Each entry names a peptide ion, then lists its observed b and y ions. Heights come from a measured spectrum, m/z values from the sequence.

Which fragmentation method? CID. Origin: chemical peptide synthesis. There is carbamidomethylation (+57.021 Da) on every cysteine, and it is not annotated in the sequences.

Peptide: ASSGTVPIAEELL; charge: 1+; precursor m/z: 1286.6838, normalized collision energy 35
503.246 2 b6
574.308 1 y5
713.383 5 b8
784.420 100 b9
883.513 6 y8
913.463 4 b10
984.561 1 y9
1041.583 4 y10
1042.505 12 b11
1128.615 10 y11
1155.589 19 b12
1215.647 1 y12

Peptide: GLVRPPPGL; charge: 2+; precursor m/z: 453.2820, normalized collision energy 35
171.113 5 b2
270.181 3 b3
286.176 4 y3
310.698 5 b6++
359.224 16 b7++
368.229 7 y7++
383.229 2 y4
387.735 8 b8++
424.771 2 y8++
426.282 99 b4
480.282 100 y5
523.335 1 b5
620.388 3 b6
636.383 14 y6
735.451 21 y7
774.462 7 b8

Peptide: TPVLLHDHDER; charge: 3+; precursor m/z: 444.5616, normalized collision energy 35
175.119 3 y1
199.108 9 b2
278.627 16 y4++
298.176 8 b3
304.162 47 y2
331.205 5 b6++
336.141 11 y5++
388.719 22 b7++
404.670 63 y6++
411.260 100 b4
419.188 4 y3
457.248 2 b8++
461.212 19 y7++
514.762 45 b9++
517.754 23 y8++
524.344 3 b5
556.247 19 y4
567.289 61 y9++
579.283 4 b10++
615.815 24 y10++
661.403 3 b6
671.274 8 y5
776.430 3 b7
808.333 1 y6

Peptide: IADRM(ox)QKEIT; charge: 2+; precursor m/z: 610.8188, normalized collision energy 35
185.128 1 b2
233.150 4 y2
300.155 3 b3
430.226 18 b7++
456.257 6 b4
461.245 14 y7++
490.287 6 y4
494.748 86 b8++
518.758 28 y8++
551.290 100 b9++
554.277 6 y9++
603.292 3 b5
731.350 17 b6
765.381 4 y6
859.445 18 b7
988.488 10 b8
1036.509 1 y8

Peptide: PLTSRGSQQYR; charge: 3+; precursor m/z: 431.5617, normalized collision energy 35
211.144 4 b2
491.247 6 y8++
541.771 100 y9++
598.313 21 y10++

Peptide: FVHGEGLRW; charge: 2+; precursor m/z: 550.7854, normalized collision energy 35
205.097 6 y1
330.677 1 y5++
361.198 3 y2
384.203 14 b3
427.717 100 y7++
441.224 4 b4
448.741 19 b8++
474.282 3 y3
477.251 13 y8++
531.304 6 y4
570.267 3 b5
627.289 2 b6
660.346 5 y5
717.368 26 y6
740.373 3 b7
854.427 9 y7
896.474 5 b8

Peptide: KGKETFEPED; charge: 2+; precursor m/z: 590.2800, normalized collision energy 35
263.087 3 y2
314.219 2 b3
360.140 61 y3
410.714 2 b7++
443.261 4 b4
459.240 11 b8++
489.183 5 y4
497.722 2 y8++
523.761 45 b9++
526.233 4 y9++
544.309 7 b5
636.251 2 y5
691.377 19 b6
737.299 2 y6
820.420 100 b7
917.473 3 b8
994.436 1 y8
1046.515 1 b9
1051.458 10 y9